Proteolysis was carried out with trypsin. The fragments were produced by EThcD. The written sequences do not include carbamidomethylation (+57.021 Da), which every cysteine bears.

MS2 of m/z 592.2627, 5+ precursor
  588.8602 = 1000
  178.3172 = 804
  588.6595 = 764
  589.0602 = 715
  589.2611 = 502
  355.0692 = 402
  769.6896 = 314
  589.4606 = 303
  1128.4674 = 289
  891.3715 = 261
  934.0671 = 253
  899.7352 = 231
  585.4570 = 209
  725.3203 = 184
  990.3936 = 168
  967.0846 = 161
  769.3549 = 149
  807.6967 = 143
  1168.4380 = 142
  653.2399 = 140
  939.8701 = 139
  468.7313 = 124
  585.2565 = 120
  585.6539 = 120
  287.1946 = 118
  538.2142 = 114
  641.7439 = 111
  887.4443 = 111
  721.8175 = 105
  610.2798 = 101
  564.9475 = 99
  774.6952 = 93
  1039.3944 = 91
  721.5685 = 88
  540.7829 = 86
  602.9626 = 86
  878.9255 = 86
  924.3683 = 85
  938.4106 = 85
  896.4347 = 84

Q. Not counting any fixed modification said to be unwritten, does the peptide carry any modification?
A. No, there is none to report.

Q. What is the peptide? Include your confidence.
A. EDFEDRDDENWLCHTLYFPGDKR (very high)

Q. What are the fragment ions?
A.
287.1946  z2
538.2142  c4
540.7829  z9++
564.9475  y13+++
588.6595  parent-H2O^5
588.8602  parent-NH3^5
589.0602  parent-NH3^5 13C
589.2611  parent-NH3^5 13C2
589.4606  parent-NH3^5 13C3
602.9626  y14+++
641.7439  c10++
653.2399  c5
769.3549  z18+++
769.6896  z18+++ 13C
774.6952  y18+++
807.6967  z19+++
891.3715  c21+++
899.7352  z21+++
924.3683  c7
934.0671  c22+++
939.8701  c14++
990.3936  c15++
1039.3944  c8
1128.4674  c17++
1168.4380  c9

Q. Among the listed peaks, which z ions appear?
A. z2, z9, z18, z19 and z21.

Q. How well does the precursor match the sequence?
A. The deviation from the calculated m/z of 592.2617 is +1.6 ppm.

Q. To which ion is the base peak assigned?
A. Peak at m/z 588.8602, assigned parent-NH3^5: the whole peptide after loss of ammonia.

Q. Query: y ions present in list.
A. y13, y14 and y18.